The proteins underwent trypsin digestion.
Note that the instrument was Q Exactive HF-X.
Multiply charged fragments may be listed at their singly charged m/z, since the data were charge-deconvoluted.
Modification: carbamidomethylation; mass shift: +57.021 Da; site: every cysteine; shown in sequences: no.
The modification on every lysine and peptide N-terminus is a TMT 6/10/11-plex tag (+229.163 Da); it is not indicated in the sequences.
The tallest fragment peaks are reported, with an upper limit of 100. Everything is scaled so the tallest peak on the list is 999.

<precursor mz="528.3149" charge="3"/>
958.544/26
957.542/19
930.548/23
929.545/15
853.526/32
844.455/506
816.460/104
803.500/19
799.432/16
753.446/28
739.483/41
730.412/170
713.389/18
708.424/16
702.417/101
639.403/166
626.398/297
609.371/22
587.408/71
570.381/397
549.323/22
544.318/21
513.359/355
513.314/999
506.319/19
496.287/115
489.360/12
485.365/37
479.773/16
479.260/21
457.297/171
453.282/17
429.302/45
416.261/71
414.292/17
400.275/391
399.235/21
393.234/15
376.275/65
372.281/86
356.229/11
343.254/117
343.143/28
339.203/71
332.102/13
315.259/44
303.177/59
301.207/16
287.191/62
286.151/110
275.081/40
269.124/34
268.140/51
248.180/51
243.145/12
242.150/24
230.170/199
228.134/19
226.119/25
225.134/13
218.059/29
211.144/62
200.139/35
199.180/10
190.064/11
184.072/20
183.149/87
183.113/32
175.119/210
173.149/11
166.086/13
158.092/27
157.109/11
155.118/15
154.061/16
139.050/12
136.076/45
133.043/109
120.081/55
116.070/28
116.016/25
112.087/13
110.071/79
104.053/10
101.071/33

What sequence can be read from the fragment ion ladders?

Precursor m/z 528.3149, charge 3+, neutral mass 1581.923 Da.

The y series goes from the C-terminus, and its starting value is water plus a proton (19.018):
y1 175.119: +156.101 = R
y2 303.177: +128.058 = Q
y3 416.261: +113.084 = L/I
y4 513.314: +97.053 = P
y5 626.398: +113.084 = L/I
y6 739.483: +113.085 = L/I
y7 853.526: +114.043 = N
Last y -> MH+ (whole peptide): 729.40 = an open gap

b series, read from the N-terminus, starting from a proton (1.007):
b1 287.191: +286.184 = G with the terminal +229.16
b2 400.275: +113.084 = L/I
b3 513.359: +113.084 = L/I
b4 570.381: +57.022 = G
b5 730.412: +160.031 = C(+57.02)
b6 844.455: +114.043 = N
b7 957.542: +113.087 = L/I

matched_peptide = GLLGCNIIPLQR; calculated_mass = 1581.923 Da. The mass differences alone cannot distinguish L from I.

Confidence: 99%
Peak labels: {"101.07": "imm Q", "112.09": "imm R-17", "133.04": "imm C(cam)", "157.11": "y1-18", "158.09": "y1-17", "175.12": "y1", "183.15": "int(IP-28)", "190.06": "int(GC-28)", "200.14": "int(NI-28)", "211.14": "int(IP)", "218.06": "int(GC)", "228.13": "int(NI)", "230.17": "cleaved tag", "242.15": "int(LQ)", "275.08": "int(CN)", "286.15": "y2-17", "287.19": "b1", "303.18": "y2", "332.10": "int(GCN)", "339.20": "int(PLQ)", "372.28": "a2", "399.24": "y3-17", "400.28": "b2", "416.26": "y3", "485.37": "a3", "496.29": "y4-17", "513.31": "y4", "513.36": "b3", "570.38": "b4", "609.37": "y5-17", "626.40": "y5", "702.42": "a5", "730.41": "b5", "739.48": "y6", "816.46": "a6", "844.46": "b6", "853.53": "y7", "929.55": "a7", "957.54": "b7"}